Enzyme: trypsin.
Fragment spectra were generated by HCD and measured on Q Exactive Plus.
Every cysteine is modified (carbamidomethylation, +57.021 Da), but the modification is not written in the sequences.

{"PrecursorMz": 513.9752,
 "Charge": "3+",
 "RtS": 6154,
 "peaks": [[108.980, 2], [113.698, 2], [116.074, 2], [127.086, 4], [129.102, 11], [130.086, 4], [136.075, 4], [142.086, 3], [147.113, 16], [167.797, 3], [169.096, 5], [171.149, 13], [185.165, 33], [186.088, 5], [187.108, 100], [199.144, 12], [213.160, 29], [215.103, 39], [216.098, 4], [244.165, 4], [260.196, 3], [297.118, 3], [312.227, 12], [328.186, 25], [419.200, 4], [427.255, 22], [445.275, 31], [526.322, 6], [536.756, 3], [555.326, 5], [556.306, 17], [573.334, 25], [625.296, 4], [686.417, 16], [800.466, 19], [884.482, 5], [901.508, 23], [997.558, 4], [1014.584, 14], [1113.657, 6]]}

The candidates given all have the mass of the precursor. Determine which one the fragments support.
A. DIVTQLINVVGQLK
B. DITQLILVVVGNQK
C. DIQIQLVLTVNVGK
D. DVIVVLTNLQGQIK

DVIVVLTNLQGQIK, labeled D.

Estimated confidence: confident
Annotated peaks: 147.113 y1, 260.196 y2, 445.275 y4, 573.334 y5, 686.417 y6, 800.466 y7, 901.508 y8, 1014.584 y9, 1113.657 y10, 215.103 b2, 328.186 b3, 427.255 b4, 526.322 b5, 129.102 y1-H2O, 130.086 y1-NH3, 556.306 y5-NH3, 884.482 y8-NH3, 997.558 y9-NH3, 187.108 a2, 171.149 VV-CO internal, 185.165 VI-CO internal, 186.088 QG internal, 199.144 VV internal, 213.160 VI internal, 216.098 TN internal, 312.227 VIV internal